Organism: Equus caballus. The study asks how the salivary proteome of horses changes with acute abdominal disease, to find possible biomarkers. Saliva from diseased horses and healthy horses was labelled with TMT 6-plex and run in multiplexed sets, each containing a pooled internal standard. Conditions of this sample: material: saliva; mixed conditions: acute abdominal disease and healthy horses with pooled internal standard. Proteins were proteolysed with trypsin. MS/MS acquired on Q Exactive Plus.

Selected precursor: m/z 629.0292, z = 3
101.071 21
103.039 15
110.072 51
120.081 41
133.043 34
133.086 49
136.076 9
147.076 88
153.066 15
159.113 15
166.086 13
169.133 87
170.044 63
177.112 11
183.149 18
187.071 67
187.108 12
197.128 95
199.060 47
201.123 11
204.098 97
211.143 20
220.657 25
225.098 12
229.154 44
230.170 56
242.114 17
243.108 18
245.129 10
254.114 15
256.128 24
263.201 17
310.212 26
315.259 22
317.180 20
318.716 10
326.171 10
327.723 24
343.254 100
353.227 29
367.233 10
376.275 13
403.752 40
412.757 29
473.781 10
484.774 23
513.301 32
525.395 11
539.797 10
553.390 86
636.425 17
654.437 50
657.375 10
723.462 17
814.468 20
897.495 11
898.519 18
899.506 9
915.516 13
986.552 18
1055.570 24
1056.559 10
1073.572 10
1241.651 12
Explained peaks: y(1)+ (147.076); y(2)+ (204.098); y(3)+ (317.180); y(5)+ (513.301); b(1)+ (343.254); b(3)+ (553.390); b(4)+ (654.437); b(5)+ (814.468); b(6)+ (915.516); b(7)+ (986.552); y(2)-NH3+ (187.071); b(4)-H2O+ (636.425); b(8)-H2O+ (1055.570); a(1)+ (315.259); a(3)+ (525.395); int. LPV (310.212); int. PVIG (367.233); imm. Q (101.071); imm. C(cam) (133.043); cleaved tag (230.170)
Hits:
* (tmt)-IPITC(cam)TASVSLPVIGQ (high, 99%)
Precursor mass error: +3.4 ppm
Intensity explained: 44%
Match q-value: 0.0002
Measured neutral mass: 1884.066 Da
Termini: one end was not made by the enzyme